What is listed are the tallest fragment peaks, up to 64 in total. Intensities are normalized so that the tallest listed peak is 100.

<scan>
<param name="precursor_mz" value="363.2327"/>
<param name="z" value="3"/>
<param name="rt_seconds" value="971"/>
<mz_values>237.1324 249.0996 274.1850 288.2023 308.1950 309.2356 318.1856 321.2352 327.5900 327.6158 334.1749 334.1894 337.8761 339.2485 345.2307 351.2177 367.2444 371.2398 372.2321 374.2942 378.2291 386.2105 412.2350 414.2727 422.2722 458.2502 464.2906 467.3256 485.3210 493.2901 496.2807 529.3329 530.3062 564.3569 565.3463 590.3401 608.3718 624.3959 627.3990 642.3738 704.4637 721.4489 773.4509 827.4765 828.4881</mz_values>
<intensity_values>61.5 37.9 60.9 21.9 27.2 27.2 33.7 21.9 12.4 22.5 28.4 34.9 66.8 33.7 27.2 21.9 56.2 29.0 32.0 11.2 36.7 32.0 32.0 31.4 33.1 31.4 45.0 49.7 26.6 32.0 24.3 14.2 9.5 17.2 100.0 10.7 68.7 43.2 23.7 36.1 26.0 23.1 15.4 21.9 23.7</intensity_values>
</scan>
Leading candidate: RPLPPRPVR (95%)
Formula: C49H86N18O10; Share of listed intensity explained: 26%; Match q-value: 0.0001; Species: Caulobacter vibrioides; Precursor neutral mass: 1086.676 Da; Order not fixed by the main ion series: R1-L3, P5-R6, V8-R9
Fragment matches: 237.13 b2-NH3; 274.19 y2; 367.24 b3; 464.29 b4; 624.40 y5; 339.25 a3; 371.24 y3; 308.20 int(PLP); 721.45 y6

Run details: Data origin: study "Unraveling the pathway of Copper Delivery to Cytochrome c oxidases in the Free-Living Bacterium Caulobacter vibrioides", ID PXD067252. Sampled organism(s): Caulobacter vibrioides NA1000. Sample details: strain: NA1000; material: whole cells. The protease used was trypsin. The measurements were made on timsTOF Pro.